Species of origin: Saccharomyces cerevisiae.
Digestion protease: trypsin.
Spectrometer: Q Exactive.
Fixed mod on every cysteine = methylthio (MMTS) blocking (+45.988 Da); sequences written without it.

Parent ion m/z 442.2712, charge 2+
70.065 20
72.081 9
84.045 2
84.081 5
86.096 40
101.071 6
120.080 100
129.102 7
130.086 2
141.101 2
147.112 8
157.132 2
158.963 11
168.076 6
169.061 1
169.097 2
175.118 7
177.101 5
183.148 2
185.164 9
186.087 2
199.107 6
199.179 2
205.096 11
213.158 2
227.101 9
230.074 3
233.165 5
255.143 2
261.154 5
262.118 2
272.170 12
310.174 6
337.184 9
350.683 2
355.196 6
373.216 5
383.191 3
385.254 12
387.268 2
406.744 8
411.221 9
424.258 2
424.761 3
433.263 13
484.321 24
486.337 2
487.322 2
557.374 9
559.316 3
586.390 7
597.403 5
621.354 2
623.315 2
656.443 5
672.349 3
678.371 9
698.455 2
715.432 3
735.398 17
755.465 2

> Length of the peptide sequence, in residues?
8 residues.

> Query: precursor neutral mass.
A neutral mass of 882.528 Da follows from (m/z − 1.00728) × 2.

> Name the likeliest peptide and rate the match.
QGTIVIPR 99%

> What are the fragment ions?
175.118 is y1 +R, 272.170 is y2 +P, 385.254 is y3 +I, 484.321 is y4 +V, 597.403 is y5 +I, 698.455 is y6 +T, 186.087 is b2 +QG, 255.143 is y2-NH3, 168.076 is b2-H2O, 169.061 is b2-NH3, 383.191 is b4-NH3, 101.071 is a1, 433.263 is parent-H2O++, 70.065 is imm(P), 72.081 is imm(V), 84.045 is imm(Q-NH3), 86.096 is imm(L/I)

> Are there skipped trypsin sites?
The peptide contains none.

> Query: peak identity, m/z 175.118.
At m/z 175.118 the ion is y1, which denotes the last residue (R), charge 1+.